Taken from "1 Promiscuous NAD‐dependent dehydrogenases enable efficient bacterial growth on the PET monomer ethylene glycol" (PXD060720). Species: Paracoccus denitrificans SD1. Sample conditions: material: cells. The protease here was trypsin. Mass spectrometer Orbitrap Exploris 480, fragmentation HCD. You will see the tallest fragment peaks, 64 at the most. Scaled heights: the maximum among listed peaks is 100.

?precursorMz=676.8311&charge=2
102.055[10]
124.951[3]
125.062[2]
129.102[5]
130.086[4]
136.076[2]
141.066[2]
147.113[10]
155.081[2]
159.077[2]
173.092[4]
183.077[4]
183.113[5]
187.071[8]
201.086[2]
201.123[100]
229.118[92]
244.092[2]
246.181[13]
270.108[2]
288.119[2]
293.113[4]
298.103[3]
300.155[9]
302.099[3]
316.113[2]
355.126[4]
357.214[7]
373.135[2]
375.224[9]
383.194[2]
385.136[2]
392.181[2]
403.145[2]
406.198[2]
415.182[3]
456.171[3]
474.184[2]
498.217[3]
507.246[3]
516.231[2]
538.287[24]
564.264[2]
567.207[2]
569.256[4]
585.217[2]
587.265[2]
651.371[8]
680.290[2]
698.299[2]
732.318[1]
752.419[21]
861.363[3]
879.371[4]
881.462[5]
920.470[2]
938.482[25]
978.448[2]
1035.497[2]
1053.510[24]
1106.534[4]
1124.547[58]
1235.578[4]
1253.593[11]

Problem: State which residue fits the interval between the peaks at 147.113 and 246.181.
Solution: A gap of 99.068 fits valine (V), residue mass 99.068.

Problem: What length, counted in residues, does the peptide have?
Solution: 12 amino acid residues.

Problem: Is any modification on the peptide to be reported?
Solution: None.

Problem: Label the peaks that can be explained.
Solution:
y1+ +K 147.113
y2+ +V 246.181
y3+ +E 375.224
y4+ +Y 538.287
y5+ +I 651.371
y6+ +T 752.419
y7+ +E 881.462
y8+ +G 938.482
y9+ +D 1053.510
y10+ +A 1124.547
y11+ +E 1253.593
b2+ +VE 229.118
b3+ +A 300.155
b4+ +D 415.182
b9+ 978.448
y1-H2O+ 129.102
y1-NH3+ 130.086
y3-H2O+ 357.214
y8-H2O+ 920.470
y9-H2O+ 1035.497
y10-H2O+ 1106.534
y11-H2O+ 1235.578
a2+ 201.123
internal AD-CO 159.077
internal EA-CO 173.092
internal EA-H2O 183.077
internal AD 187.071
internal EA 201.086
internal ADG 244.092
internal GET-H2O 270.108
internal GET 288.119
internal YE 293.113
internal EAD-H2O 298.103
internal DGE 302.099
internal EAD 316.113
internal EADG 373.135
internal YEV 392.181
internal DGET 403.145
internal IYE 406.198
internal ETIY 507.246
Imm-E 102.055
Imm-Y 136.076

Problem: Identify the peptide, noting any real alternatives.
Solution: VEADGETIYEVK
Probability correct: 0.99
Runners-up: -